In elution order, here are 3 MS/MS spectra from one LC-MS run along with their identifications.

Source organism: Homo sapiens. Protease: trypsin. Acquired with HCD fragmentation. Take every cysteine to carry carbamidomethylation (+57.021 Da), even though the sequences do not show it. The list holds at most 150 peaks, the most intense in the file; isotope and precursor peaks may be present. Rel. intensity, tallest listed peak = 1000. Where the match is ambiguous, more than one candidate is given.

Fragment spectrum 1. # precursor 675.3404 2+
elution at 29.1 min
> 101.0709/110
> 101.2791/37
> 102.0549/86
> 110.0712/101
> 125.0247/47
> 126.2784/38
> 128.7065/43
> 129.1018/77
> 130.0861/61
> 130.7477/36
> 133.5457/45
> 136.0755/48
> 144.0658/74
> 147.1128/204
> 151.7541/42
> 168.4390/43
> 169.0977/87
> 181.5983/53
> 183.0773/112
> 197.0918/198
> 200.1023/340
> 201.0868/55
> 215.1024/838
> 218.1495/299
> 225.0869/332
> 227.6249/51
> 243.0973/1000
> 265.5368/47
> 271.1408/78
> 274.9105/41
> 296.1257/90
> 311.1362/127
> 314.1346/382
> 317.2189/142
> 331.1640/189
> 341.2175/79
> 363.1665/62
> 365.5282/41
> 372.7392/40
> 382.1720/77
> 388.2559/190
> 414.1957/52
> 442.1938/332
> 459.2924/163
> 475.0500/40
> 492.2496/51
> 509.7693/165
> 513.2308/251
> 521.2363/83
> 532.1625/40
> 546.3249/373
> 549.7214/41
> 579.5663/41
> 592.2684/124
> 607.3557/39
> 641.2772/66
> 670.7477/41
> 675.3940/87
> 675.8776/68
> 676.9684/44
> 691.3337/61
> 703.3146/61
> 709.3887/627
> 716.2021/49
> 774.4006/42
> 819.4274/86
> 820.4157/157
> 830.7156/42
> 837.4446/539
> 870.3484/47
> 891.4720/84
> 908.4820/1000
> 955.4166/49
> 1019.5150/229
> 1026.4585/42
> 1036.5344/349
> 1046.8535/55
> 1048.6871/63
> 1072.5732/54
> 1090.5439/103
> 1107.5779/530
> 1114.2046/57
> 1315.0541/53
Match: (ac)-AEAQAQYSAAVAK
Confidence: near certain, 99%
Annotation: 908.4820 y9; 243.0973 b2; 215.1024 a2; 709.3887 y7; 837.4446 y8; 1107.5779 y11; 314.1346 b3; 546.3249 y6; 1036.5344 y10; 200.1023 internal AQ; 442.1938 b4; 225.0869 b2-H2O; 218.1495 y2; 513.2308 b5; 1019.5150 y10-NH3; 147.1128 y1; 388.2559 y4; 509.7693 y10-H2O++; 459.2924 y5; 820.4157 y8-NH3; 317.2189 y3; 183.0773 internal EA-H2O; 101.0709 Q immonium; 1090.5439 y11-NH3; 296.1257 b3-H2O; 819.4274 y8-H2O; 102.0549 E immonium; 271.1408 internal AQA; 129.1018 y1-H2O; 363.1665 internal AQY; 130.0861 y1-NH3; 201.0868 internal EA; 414.1957 a4; 136.0755 Y immonium

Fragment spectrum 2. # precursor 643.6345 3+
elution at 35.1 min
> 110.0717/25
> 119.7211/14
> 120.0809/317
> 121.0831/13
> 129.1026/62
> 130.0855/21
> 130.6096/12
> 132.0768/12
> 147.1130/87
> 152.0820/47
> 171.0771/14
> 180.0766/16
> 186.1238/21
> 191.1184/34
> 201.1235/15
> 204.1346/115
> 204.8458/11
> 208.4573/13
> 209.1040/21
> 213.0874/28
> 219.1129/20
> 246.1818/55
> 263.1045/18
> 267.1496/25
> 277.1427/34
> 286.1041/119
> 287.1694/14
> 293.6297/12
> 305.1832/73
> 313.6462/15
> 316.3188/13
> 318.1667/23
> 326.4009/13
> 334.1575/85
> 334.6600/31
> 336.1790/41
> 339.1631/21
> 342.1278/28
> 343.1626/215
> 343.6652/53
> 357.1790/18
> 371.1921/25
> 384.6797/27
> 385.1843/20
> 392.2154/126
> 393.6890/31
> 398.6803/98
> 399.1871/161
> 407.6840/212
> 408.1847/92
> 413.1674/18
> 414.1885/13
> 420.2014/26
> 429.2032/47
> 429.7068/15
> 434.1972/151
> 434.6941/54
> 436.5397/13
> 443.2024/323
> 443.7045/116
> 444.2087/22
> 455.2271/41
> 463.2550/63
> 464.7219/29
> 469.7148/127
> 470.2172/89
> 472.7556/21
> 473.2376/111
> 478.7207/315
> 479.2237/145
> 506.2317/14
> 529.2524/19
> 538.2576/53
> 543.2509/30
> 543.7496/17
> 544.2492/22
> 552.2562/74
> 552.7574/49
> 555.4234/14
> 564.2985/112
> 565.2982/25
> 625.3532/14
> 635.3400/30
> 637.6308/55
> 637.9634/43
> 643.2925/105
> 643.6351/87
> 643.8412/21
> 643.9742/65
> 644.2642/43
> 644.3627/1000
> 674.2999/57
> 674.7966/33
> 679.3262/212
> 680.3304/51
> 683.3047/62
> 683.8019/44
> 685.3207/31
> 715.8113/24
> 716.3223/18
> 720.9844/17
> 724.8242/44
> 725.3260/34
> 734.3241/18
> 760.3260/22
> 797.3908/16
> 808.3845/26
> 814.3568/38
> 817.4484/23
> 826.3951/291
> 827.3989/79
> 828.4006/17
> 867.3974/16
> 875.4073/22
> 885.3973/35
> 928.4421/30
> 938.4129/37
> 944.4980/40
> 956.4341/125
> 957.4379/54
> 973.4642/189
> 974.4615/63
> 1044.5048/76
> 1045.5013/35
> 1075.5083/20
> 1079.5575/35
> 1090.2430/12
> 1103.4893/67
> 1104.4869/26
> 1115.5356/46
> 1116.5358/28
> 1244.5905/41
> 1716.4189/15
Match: (ac)-HRHPDEAAFFDTASTGK
Confidence: near certain, 99%
Annotation: 443.2024 b7++; 120.0809 F immonium; 478.7207 b8++; 826.3951 y8; 343.1626 b5++; 407.6840 b6++; 679.3262 y7; 973.4642 y9; 434.1972 b7-H2O++; 479.2237 b8++ 13C; 469.7148 b8-H2O++; 392.2154 y4; 956.4341 b8; 443.7045 b7++ 13C; 204.1346 y2; 564.2985 y6; 473.2376 b3; 398.6803 b6-H2O++; 408.1847 b6++ 13C; 470.2172 b8-H2O++ 13C; 147.1130 y1; 643.6351 precursor+++; 334.1575 b5-H2O++; 827.3989 y8 13C; 1044.5048 y10; 552.2562 b9++; 305.1832 y3; 643.9742 precursor+++ 13C; 463.2550 y5; 974.4615 y9 13C; 683.3047 b11++; 129.1026 y1-H2O; 674.2999 b11-H2O++; 637.6308 precursor-H2O+++; 957.4379 b8 13C; 343.6652 b5++ 13C; 680.3304 y7 13C; 552.7574 b9++ 13C; 152.0820 a1; 1115.5356 y11; 724.8242 b12-H2O++; 683.8019 b11++ 13C; 637.9634 precursor-H2O+++ 13C; 1244.5905 y12; 336.1790 b2; 455.2271 b3-H2O; 814.3568 b6; 885.3973 b7; 1045.5013 y10 13C; 725.3260 b12-H2O++ 13C; 191.1184 internal AF-CO; 674.7966 b11-H2O++ 13C; 685.3207 b5; 334.6600 b5-H2O++ 13C; 928.4421 a8; 543.2509 b9-H2O++; 1116.5358 y11 13C; 213.0874 internal PD; 342.1278 internal PDE; 808.3845 y8-H2O; 565.2982 y6 13C; 110.0717 H immonium; 318.1667 b2-H2O; 875.4073 y16++; 444.2087 b7++ 13C2; 544.2492 b9-H2O++ 13C2; 186.1238 y2-H2O; 130.0855 y1-NH3; 219.1129 internal AF; 263.1045 internal FD; 413.1674 internal PDEA; 828.4006 y8 13C2; 543.7496 b9-H2O++ 13C; 180.0766 b1; 287.1694 y3-H2O; 121.0831 F immonium 13C

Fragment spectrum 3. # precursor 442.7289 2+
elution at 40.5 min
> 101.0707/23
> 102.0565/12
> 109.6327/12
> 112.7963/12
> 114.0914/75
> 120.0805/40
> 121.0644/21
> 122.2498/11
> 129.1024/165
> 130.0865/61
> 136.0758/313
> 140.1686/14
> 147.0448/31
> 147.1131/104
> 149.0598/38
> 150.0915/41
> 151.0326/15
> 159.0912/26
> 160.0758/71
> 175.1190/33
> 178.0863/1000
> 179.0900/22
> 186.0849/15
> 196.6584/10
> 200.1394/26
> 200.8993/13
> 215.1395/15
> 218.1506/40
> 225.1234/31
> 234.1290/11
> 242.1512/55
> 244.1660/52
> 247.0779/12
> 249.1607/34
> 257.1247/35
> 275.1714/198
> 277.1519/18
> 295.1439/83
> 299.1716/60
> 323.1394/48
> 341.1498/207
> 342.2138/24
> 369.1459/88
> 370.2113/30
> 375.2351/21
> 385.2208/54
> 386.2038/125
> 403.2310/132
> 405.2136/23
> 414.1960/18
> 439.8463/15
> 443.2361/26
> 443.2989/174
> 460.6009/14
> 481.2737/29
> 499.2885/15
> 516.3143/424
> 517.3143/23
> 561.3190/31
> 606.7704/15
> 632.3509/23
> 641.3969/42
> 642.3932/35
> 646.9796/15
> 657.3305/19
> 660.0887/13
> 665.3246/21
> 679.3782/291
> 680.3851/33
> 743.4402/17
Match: (ac)-YYLQGAK
Confidence: near certain, 99%
Annotation: 178.0863 a1; 516.3143 y5; 136.0758 Y immonium; 679.3782 y6; 341.1498 a2; 275.1714 y3; 129.1024 y1-H2O; 403.2310 y4; 386.2038 y4-NH3; 147.1131 y1; 369.1459 b2; 130.0865 y1-NH3; 299.1716 internal LQG; 242.1512 internal LQ; 385.2208 y4-H2O; 218.1506 y2; 257.1247 internal QGA; 680.3851 y6 13C; 370.2113 internal LQGA; 200.1394 y2-H2O; 517.3143 y5 13C; 101.0707 Q immonium; 405.2136 internal YLQ; 179.0900 a1 13C; 499.2885 y5-NH3